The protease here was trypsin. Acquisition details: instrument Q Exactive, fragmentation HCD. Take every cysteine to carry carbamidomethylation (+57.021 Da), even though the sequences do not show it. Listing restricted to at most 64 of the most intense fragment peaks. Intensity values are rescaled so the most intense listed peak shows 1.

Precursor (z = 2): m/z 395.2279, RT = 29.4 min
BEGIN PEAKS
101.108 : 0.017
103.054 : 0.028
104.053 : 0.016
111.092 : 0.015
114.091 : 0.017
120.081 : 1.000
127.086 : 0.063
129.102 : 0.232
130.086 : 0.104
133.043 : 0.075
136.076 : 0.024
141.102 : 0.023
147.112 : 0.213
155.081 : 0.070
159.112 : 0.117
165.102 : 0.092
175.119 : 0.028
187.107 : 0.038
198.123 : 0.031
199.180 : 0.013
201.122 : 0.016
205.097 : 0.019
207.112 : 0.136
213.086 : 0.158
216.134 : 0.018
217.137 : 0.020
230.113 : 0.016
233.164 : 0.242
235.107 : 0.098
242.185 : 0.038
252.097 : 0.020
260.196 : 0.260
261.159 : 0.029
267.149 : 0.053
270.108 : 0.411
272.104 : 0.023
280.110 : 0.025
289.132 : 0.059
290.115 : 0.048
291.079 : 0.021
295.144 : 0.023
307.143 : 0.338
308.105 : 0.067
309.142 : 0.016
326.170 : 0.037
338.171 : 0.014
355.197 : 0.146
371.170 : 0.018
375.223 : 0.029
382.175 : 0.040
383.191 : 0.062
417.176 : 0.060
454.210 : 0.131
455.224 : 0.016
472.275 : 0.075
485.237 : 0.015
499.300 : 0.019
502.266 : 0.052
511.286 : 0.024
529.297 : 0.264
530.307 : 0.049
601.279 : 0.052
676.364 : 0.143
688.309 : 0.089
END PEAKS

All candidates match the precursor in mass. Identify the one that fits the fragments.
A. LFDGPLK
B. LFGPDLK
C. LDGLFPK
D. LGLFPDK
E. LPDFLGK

B, namely LFGPDLK.

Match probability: 99%
Peak annotations: 101.11 K immonium | 120.08 F immonium | 127.09 GP-28 internal | 129.10 y1-18 | 130.09 y1-17 | 147.11 y1 | 155.08 GP internal | 205.10 FG internal | 213.09 PD internal | 233.16 a2 | 242.19 y2-18 | 260.20 y2 | 261.16 b2 | 270.11 GPD internal | 326.17 PDL internal | 375.22 y3 | 383.19 GPDL internal | 417.18 FGPD internal | 472.28 y4 | 511.29 y5-18 | 529.30 y5 | 676.36 y6